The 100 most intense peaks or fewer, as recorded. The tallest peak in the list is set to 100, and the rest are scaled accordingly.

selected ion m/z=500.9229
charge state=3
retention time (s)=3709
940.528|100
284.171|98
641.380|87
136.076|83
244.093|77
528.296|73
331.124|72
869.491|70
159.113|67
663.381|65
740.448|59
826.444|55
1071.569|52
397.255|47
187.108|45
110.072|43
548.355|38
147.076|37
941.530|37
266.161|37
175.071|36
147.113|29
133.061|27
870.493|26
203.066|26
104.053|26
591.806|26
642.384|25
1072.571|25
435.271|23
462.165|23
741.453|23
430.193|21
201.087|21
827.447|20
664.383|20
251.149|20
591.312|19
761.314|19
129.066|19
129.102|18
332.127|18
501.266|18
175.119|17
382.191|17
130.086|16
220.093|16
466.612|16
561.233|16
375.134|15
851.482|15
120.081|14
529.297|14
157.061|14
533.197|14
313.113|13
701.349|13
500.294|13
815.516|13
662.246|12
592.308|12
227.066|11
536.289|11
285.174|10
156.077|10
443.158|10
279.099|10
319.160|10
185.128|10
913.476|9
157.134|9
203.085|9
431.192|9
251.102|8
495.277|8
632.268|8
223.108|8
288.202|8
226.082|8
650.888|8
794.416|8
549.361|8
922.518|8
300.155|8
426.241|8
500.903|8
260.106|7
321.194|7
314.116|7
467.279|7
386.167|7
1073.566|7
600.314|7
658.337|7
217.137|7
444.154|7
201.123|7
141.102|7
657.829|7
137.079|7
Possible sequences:
1. VSDQMAEVLMLHK (confidence 0.99)
Share of listed intensity explained: 67%
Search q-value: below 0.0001
Source protein: Oligopeptide/dipeptide ABC transporter, ATPase subunit (Pden_1325, A1B1N6)
Protein positions: 107-119
Order not shown by the fragments: none
Identified fragments:
147.113,y1
284.171,y2
397.255,y3
528.296,y4
641.380,y5
321.194,y5^2+
740.448,y6
869.491,y7
940.528,y8
1071.569,y9
536.289,y9^2+
600.314,y10^2+
657.829,y11^2+
701.349,y12^2+
187.108,b2
430.193,b4
561.233,b5
632.268,b6
761.314,b7
129.102,y1-H2O
130.086,y1-NH3
266.161,y2-H2O
851.482,y7-H2O
426.241,y7-H2O^2+
922.518,y8-H2O
591.312,y10-H2O^2+
591.806,y10-NH3^2+
159.113,a2
201.087,int(AE)
203.066,int(SD)
203.085,int(MA)
244.093,int(DQ)
251.149,int(LH)
260.106,int(QM)
300.155,int(AEV)
313.113,int(SDQ-H2O)
314.116,int(MAE-H2O)
331.124,int(SDQ)
332.127,int(MAE)
375.134,int(DQM)
382.191,int(MLH)
431.192,int(MAEV)
462.165,int(SDQM)
495.277,int(LMLH)
104.053,Imm-M
110.072,Imm-H
285.174,y2 isotope
529.297,y4 isotope
592.308,y10-NH3^2+ isotope
642.384,y5 isotope
741.453,y6 isotope
870.493,y7 isotope
941.530,y8 isotope
1072.571,y9 isotope
1073.566,y9 2nd isotope
Further peaks fit a co-eluting peptide: SSYDLFLR (2+), giving b2 175.071, y1 175.119, y2 288.202, y3 435.271, y4 548.355, y5 663.381, y6 826.444, y7 913.476

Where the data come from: Species of origin: Paracoccus denitrificans SD1. The sample: material: cells. Digestion of the proteins employed trypsin. Instrument = Orbitrap Exploris 480; fragmentation = HCD.